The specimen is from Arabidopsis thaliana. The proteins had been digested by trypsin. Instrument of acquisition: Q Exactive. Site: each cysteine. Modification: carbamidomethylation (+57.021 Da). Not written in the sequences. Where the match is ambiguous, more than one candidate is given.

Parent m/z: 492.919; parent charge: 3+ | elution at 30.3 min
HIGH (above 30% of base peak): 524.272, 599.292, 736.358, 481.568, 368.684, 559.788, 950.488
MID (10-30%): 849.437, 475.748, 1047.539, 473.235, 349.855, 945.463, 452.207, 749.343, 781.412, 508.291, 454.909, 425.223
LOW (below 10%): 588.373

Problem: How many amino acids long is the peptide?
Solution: Residues: 12.

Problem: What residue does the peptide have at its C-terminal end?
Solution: Arginine (R)

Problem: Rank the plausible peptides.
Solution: NPFAPTLHFNYR, 99%

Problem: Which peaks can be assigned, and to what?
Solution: 524.272 is y8++ | 599.292 is y4 | 736.358 is y5 | 368.684 is y5++ | 559.788 is y9++ | 950.488 is y7 | 849.437 is y6 | 475.748 is y7++ | 1047.539 is y8 | 425.223 is y6++

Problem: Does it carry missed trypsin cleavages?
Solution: Zero missed sites.

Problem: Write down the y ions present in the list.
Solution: y4, y5, y6, y7, y8 and y9.

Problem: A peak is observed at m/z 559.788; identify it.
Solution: The peak at m/z 559.788 is the ion y9++, which here means the last 9 residues (APTLHFNYR), charge 2+.